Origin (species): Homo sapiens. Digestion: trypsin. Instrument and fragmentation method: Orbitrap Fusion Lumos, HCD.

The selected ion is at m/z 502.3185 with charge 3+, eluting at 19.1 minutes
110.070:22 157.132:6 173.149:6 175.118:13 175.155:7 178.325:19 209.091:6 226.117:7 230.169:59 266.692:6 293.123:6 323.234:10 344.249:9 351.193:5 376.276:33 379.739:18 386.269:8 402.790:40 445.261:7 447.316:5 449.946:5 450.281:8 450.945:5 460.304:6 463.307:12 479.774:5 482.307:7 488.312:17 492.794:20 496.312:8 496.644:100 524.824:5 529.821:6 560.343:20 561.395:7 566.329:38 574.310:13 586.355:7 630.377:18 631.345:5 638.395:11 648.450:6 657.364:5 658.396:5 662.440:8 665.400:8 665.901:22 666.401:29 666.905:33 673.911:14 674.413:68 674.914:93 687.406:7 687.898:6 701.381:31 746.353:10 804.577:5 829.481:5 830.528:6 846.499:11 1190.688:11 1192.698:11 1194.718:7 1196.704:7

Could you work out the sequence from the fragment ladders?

A neutral mass of 1503.934 Da follows from the precursor at m/z 502.3185 with charge 3+.

y ions: C-terminus first, starting mass water plus a proton (19.018):
y1 376.276: +357.258 = K(+229.16)
y2 447.316: +71.040 = A
y3 804.577: +357.261 = K(+229.16)
How far from the last y ion to MH+? 700.36 = a gap, not read here

b ladder (N-terminus first), start = proton (1.007):
b1 386.269: +385.262 = R with the terminal +229.16
b3 586.355: +200.086 = a gap that fits A + E (order open)
b4 701.381: +115.026 = D
What is left from the last b ion to MH+ less water: 785.55 = a gap, not read here

From these steps alone: (+229.16)-R[gap 200.086]DK(+229.16)AK(+229.16).

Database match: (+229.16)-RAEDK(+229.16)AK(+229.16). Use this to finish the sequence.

200.086: AE, 200.080 by calculation
The peptide's calculated mass is 1503.934 Da.

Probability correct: 0.99
Annotation: 376.276 [y1], 447.316 [y2], 804.577 [y3], 402.790 [y3(2+)], 460.304 [y4(2+)], 524.824 [y5(2+)], 560.343 [y6(2+)], 386.269 [b1], 586.355 [b3], 701.381 [b4], 351.193 [b4(2+)], 529.821 [b5(2+)], 496.312 [precursor-H2O(3+)], 496.644 [precursor-NH3(3+)], 230.169 [cleaved tag]